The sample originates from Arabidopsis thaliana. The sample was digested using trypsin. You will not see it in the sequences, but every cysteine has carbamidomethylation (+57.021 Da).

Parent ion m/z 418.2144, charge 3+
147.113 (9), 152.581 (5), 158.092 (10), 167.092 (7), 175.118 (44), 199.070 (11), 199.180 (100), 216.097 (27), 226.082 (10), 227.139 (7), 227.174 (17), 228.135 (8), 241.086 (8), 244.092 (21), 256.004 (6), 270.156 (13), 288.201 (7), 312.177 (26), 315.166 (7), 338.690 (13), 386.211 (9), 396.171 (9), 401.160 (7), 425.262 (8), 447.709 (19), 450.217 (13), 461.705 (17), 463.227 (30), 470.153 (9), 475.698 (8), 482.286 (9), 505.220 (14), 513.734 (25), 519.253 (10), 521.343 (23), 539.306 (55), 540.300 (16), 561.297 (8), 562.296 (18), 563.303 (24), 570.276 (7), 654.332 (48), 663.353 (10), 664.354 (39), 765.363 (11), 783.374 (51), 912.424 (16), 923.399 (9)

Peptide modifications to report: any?
Modifications to report: none.

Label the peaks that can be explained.
a2 = 199.180 | y5 = 539.306 | y7 = 783.374 | y6 = 654.332 | y1 = 175.118 | internal-NE-CO = 216.097 | y2 = 312.177 | y9²⁺ = 513.734 | internal-NE = 244.092 | y8-H2O²⁺ = 447.709 | b2 = 227.174 | y8 = 912.424 | y9-NH3²⁺ = 505.220 | y5²⁺ = 270.156 | y7-H2O = 765.363 | y1-NH3 = 158.092 | internal-NE-H2O = 226.082 | y4 = 482.286 | internal-IN = 228.135 | y3 = 425.262 | y10²⁺ = 570.276

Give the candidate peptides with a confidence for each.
{"LINEEDGGIHR": "99%"}

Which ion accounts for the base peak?
Peak m/z 199.180 -> a2: the first 2 residues (LI), charge 1+, minus CO.

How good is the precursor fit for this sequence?
theoretical_mz=418.2142; error=+0.5 ppm.